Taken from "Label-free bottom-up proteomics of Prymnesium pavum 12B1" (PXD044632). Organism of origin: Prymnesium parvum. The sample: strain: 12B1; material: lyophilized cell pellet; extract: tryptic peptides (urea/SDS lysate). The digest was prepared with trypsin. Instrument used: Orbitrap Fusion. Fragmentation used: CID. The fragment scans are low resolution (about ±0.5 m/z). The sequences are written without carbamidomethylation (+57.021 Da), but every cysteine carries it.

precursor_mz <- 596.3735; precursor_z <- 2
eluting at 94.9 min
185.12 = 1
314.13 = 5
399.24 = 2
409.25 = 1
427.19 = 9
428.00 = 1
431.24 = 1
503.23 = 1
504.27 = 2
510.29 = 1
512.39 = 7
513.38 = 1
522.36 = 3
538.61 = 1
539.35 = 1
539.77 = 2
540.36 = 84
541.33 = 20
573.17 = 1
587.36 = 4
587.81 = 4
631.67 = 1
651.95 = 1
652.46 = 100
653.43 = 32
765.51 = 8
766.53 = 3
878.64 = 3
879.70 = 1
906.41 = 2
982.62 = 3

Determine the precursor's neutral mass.
1190.732 Da = 2 × (m/z − 1.00728).

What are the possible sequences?
LAELLPPLVAR
Estimated probability: 99%
Other candidates: n/a

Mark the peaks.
{"b2": 185.12, "b3": 314.13, "b4-H2O": 409.25, "b4": 427.19, "b4 M+1": 428.00, "y9++": 504.27, "a5": 512.39, "b5-H2O": 522.36, "y10++": 539.77, "b5": 540.36, "b5 M+1": 541.33, "precursor-H2O++": 587.36, "y6": 652.46, "y6 M+1": 653.43, "y7": 765.51, "y7 M+1": 766.53, "y8": 878.64, "y8 M+1": 879.70}